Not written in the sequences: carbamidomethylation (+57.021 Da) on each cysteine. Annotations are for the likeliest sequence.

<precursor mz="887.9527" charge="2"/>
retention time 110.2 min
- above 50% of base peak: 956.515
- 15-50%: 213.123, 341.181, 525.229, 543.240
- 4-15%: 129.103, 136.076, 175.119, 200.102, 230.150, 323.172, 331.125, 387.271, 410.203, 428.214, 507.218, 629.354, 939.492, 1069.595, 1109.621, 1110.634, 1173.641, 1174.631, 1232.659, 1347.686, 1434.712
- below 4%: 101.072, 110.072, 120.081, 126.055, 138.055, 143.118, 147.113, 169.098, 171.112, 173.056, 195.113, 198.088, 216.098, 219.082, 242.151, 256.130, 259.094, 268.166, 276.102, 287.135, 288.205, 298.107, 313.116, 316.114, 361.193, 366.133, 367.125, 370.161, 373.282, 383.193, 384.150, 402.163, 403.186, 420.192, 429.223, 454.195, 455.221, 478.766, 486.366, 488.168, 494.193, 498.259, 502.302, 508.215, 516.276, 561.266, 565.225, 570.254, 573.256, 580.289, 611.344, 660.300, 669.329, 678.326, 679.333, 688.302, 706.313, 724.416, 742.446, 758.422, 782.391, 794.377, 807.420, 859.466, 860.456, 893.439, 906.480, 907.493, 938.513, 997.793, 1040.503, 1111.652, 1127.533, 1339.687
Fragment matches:
y1 +R: 175.12
y2 +L: 288.21
y3 +V: 387.27
y4 +D: 502.30
y6 +QQ: 758.42
y7 +T: 859.47
y8 +P: 956.52
y8++: 478.77
y9 +I: 1069.60
y10 +Y: 1232.66
y11 +D: 1347.69
y12 +S: 1434.71
b2 +[Formyl]-IA: 213.12
b3 +Q: 341.18
b4 +S: 428.21
b5 +D: 543.24
b6 +Y: 706.31
y8-H2O: 938.51
y8-NH3: 939.49
b2-H2O: 195.11
b3-H2O: 323.17
b4-H2O: 410.20
b5-H2O: 525.23
b6-H2O: 688.30
b10-H2O: 1127.53
internal QS-H2O: 198.09
internal AQ: 200.10
internal QS: 216.10
internal AQS: 287.14
internal QSD-H2O: 313.12
internal QSD: 331.13
internal AQSD: 402.16
internal PTQQ: 455.22
internal PTQQD: 570.25
imm. Q: 101.07
imm. Y: 136.08
Potential peptides:
1) [Formyl]-IAQSDYIPTQQDVLR (85%)
Mods: formylation on the N-terminus; Chemical formula: C77H123N21O27; Matched intensity: 69%; Backbone bonds with an ion: 12 of 14; From protein: Guanine nucleotide-binding protein G(i) subunit alpha-2 (Gnai2, P08752); Organism: Mus musculus; Order taken from the database: I1-A2

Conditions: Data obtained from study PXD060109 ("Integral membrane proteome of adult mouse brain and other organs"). Source organism: Mus musculus. Sample details: genotype: wild type; material: spleen; extract: integral membrane fraction (carbonate-extracted); time: adult. Protein cleavage by trypsin.